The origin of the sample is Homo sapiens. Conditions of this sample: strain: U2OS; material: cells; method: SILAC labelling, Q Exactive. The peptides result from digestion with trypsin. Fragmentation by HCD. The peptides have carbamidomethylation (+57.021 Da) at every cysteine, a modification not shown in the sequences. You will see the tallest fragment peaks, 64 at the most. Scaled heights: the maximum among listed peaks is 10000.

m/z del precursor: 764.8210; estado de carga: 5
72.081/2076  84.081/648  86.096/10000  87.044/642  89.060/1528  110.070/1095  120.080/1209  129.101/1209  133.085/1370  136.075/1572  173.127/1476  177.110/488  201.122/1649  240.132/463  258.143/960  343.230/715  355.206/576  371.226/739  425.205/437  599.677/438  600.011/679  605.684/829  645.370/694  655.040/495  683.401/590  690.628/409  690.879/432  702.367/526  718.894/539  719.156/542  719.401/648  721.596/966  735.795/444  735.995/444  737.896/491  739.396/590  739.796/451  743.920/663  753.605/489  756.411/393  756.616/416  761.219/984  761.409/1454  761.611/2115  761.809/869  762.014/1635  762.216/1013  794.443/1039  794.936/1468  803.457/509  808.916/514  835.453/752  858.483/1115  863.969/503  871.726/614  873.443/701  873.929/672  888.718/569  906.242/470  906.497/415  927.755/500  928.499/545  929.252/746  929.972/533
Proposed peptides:
1) RISGLIYEETRGVLKVFLENVIRDAVTYTEHAK, probability 0.90
Mods: none; Formula: C172H279N47O51; Explained intensity: 59%; Bonds covered: 11 of 32; Taxon: Homo sapiens; Observed mass: 3819.069 Da
Ion assignments: y3 at 355.206; y7++ at 425.205; y12++ at 702.367; y14++ at 808.916; y15++ at 873.443; y16++ at 929.972; b7 at 803.457; b13++ at 737.896; b14++ at 794.443; b15++ at 858.483; b16+++ at 605.684; y1-H2O at 129.101; y2-NH3 at 201.122; precursor-H2O^5 at 761.219; precursor-NH3^5 at 761.409; internal ISG-H2O at 240.132; internal ISG at 258.143; internal ISGL at 371.226; immonium V at 72.081; immonium K-NH3 at 84.081; immonium L/I at 86.096; immonium H at 110.070; immonium F at 120.080; immonium Y at 136.075; precursor-NH3^5 isotope at 761.611; precursor-NH3^5 2nd isotope at 761.809; precursor-NH3^5 3rd isotope at 762.014